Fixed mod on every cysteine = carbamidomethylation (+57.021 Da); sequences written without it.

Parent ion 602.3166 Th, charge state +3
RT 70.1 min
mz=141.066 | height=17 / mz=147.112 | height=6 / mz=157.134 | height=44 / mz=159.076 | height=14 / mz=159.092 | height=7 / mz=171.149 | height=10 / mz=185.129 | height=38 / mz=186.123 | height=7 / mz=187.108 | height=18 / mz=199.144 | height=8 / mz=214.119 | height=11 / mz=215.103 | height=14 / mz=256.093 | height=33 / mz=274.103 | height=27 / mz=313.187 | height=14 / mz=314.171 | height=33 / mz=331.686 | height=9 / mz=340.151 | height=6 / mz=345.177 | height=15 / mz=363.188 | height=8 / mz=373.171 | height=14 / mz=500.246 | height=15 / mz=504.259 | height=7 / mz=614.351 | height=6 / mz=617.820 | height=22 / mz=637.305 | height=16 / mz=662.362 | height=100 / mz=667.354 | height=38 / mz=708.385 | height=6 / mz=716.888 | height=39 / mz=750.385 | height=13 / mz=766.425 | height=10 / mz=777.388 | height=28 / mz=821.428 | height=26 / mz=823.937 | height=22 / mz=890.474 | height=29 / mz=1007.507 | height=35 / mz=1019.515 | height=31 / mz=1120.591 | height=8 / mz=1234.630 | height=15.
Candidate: GTDVVVNLWALHHSEK [very high]
Chemical formula: C81H125N23O24
Calculated mass: 1803.9268 Da
Precursor mass error: +0.7 ppm
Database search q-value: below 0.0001
Observed mass: 1803.928 Da
Peak labels:
  141.066 b2-H2O+
  147.112 y1+
  157.134 internal-AL-CO
  159.076 b2+
  159.092 W immonium
  171.149 internal-VV-CO
  185.129 internal-AL
  186.123 internal-VN-CO
  187.108 internal-DV-CO
  199.144 internal-VV
  214.119 internal-VN
  215.103 internal-DV
  256.093 b3-H2O+
  274.103 b3+
  313.187 internal-VVN
  314.171 internal-DVV
  345.177 y3-H2O+
  363.188 y3+
  373.171 b4+
  500.246 y4+
  504.259 y8++
  617.820 y10++
  637.305 y5+
  667.354 y11++
  716.888 y12++
  750.385 y6+
  766.425 y13++
  821.428 y7+
  823.937 y14++
  1007.507 y8+
  1120.591 y9+
  1234.630 y10+

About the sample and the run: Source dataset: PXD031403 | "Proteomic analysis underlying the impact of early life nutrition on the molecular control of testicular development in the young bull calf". The sample was obtained from Bos taurus. The sample: material: testes parenchyma. Digestion of the proteins employed trypsin. Measured on Q Exactive (HCD).